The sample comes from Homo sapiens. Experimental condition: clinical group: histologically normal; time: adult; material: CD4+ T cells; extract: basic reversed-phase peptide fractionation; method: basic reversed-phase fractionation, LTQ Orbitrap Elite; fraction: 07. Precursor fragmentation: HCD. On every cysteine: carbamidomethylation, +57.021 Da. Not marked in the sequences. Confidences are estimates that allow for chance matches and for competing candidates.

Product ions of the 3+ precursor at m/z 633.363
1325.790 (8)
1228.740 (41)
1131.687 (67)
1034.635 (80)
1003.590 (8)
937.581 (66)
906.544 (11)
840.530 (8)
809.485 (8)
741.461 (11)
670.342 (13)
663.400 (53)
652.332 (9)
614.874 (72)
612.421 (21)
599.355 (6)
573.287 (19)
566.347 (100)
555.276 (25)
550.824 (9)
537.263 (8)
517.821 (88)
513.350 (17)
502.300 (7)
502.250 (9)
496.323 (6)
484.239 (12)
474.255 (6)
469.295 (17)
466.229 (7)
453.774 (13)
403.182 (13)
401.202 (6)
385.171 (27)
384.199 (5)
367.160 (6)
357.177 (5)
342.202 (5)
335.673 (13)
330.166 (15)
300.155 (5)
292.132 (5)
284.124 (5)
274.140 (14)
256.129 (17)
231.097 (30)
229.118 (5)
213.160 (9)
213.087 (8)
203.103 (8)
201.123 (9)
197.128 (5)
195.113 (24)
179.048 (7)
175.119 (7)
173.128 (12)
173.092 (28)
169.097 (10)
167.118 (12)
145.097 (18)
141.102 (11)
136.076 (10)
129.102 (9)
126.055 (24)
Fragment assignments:
513.350  y4
612.421  y5
741.461  y6
840.530  y7
937.581  y8
469.295  y8^2
1034.635  y9
517.821  y9^2
1131.687  y10
566.347  y10^2
1228.740  y11
614.874  y11^2
1325.790  y12
663.400  y12^2
173.092  b2
274.140  b3
403.182  b4
502.250  b5
573.287  b6
670.342  b7
129.102  y1-18
496.323  y4-17
256.129  b3-18
385.171  b4-18
484.239  b5-18
555.276  b6-18
652.332  b7-18
145.097  a2
474.255  a5
141.102  int(AP-28)
167.118  int(PP-28)
169.097  int(AP)
195.113  int(PP)
197.128  int(PV)
201.123  int(EV-28)
203.103  int(TE-28)
213.087  int(TE-18)
229.118  int(EV)
231.097  int(TE)
300.155  int(EVA)
330.166  int(TEV)
401.202  int(ATEV)
Possible identities:
#1 TATEVAPPPPPVEVPIRK - 0.99
Molecular formula: C87H144N22O25
Cleavages seen: 13 of 17
Protein's organism: Homo sapiens
Precursor neutral mass: 1897.067 Da
Order not fixed by the main ion series: T1-A2, P15-K18